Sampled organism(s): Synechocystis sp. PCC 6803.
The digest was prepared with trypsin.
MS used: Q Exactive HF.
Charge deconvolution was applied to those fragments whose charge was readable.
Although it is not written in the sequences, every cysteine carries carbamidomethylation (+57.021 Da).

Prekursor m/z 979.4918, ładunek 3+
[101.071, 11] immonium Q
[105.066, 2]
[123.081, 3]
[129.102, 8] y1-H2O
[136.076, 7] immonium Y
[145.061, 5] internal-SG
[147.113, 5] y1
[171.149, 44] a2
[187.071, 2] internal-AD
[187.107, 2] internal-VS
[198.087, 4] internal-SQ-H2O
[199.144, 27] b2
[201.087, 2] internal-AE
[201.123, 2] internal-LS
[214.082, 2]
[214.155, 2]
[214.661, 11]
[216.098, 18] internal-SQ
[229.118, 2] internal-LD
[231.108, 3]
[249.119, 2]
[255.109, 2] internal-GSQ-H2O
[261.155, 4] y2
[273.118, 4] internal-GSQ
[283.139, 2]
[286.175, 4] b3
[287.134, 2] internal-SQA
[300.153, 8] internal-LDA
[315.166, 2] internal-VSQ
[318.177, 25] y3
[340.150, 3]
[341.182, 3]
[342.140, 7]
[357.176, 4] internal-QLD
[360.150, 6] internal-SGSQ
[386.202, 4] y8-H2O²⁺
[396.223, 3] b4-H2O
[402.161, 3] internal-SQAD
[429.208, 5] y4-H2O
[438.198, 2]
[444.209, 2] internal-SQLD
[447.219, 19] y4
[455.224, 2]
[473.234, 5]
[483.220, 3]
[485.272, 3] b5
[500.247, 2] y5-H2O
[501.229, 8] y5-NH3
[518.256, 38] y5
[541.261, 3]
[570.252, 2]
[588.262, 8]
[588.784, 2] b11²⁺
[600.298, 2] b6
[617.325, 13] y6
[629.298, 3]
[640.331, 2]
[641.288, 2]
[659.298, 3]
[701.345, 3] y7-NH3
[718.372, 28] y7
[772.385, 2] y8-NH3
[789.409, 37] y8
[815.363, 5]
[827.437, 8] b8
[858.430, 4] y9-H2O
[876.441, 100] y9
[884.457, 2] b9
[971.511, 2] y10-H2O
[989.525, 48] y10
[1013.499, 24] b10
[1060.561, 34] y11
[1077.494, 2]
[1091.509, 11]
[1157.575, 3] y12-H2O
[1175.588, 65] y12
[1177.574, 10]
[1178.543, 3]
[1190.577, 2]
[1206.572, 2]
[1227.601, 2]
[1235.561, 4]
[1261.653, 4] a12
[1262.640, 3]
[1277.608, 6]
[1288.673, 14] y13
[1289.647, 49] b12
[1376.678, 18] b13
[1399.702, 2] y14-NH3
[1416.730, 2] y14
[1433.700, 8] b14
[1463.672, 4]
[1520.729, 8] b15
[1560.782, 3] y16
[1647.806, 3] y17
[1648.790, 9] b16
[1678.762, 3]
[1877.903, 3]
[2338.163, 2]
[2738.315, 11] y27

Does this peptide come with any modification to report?
No, there is none to report.

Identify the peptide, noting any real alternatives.
- VVSQADARGEYLSGSQLDALSATVAEGNK (very high, 99%)

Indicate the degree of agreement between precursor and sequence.
That is an error of +0.4 ppm, since the calculated m/z is 979.4914.

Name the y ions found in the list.
y1, y2, y3, y4, y5, y6, y7, y8, y9, y10, y11, y12, y13, y14, y16, y17 and y27.

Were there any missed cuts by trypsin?
Missed after R8; count 1.

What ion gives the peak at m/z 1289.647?
The ion at m/z 1289.647 is b12, corresponding to the first 12 residues (VVSQADARGEYL), charge 1+.